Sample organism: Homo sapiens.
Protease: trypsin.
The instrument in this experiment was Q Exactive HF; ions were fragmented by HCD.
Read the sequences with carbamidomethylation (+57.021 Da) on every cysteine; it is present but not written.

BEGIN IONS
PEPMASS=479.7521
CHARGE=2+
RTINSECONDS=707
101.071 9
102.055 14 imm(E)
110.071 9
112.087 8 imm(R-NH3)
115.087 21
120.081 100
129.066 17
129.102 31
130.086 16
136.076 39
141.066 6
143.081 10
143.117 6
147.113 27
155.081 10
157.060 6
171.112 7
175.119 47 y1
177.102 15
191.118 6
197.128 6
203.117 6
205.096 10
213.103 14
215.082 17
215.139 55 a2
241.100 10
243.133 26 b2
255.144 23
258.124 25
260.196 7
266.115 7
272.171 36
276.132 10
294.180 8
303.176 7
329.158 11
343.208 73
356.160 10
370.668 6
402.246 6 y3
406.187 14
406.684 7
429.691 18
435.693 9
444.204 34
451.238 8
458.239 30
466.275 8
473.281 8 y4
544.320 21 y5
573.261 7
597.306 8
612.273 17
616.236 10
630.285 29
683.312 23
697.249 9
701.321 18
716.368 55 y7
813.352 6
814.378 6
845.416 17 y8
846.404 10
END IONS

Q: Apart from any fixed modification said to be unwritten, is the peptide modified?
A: No reportable modification.

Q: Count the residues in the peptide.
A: Length: 9 residues.

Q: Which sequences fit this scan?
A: LEGDAALNR
Estimated probability: 99%
Close rivals: none found

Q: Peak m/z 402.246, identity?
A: Ion y3 is the peak at m/z 402.246: the last 3 residues (LNR), charge 1+.

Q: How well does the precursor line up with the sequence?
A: By calculation the m/z is 479.7513, which means an error of +1.8 ppm.

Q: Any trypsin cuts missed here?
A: No.